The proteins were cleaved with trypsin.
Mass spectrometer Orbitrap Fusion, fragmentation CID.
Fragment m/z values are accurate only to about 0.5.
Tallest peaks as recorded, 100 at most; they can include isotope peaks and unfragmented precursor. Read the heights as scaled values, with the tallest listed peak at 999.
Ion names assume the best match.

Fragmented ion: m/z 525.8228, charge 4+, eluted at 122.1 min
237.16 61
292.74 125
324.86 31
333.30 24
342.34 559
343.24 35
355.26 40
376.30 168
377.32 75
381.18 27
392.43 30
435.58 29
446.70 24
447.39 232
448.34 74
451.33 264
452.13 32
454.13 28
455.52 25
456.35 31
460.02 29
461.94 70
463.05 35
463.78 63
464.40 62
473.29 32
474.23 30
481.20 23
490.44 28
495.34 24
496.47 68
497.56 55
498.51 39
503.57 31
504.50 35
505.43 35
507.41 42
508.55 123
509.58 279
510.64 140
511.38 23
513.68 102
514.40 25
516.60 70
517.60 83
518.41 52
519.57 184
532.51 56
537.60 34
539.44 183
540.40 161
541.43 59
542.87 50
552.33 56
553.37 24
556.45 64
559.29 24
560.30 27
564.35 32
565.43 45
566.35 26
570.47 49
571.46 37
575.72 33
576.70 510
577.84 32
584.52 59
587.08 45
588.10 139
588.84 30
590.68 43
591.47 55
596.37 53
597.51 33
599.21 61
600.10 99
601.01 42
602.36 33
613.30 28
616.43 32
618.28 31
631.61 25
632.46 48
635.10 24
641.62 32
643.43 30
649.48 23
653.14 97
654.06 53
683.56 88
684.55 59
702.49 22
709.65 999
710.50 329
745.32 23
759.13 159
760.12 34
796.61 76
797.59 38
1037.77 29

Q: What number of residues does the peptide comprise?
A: Residue count: 15.

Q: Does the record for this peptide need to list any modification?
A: Yes, list a TMT 6/10/11-plex tag on the N-terminus and a TMT 6/10/11-plex tag on K15.

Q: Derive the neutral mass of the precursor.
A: 2099.262 Da [(m/z − 1.00728) × 4].

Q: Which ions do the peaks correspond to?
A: 376.30 y1, 447.39 y2, 584.52 y3, 292.74 y3²⁺, 653.14 y10²⁺, 570.47 b3, 796.61 b5, 1037.77 b7, 519.57 b7²⁺, 588.10 b8²⁺, 759.13 b12²⁺, 342.34 y4²⁺ or b4²⁺, 683.56 b4 or y4, 709.65 y11²⁺ or b11²⁺, 448.34 y2 iso1, 797.59 b5 iso1

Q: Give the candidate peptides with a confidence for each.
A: [TMT6plex]-IVQLLLQHGADVHAK[TMT6plex], almost certain, 99%

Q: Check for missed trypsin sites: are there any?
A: None.

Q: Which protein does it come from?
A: Poly [ADP-ribose] polymerase tankyrase-1 (TNKS, O95271), residues 384 to 398; number of other genes with the same peptide: 1.

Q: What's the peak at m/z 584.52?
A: That peak, m/z 584.52, is y3: the last 3 residues (HAK), charge 1+.

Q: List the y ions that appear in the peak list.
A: y1, y2, y3 and y10.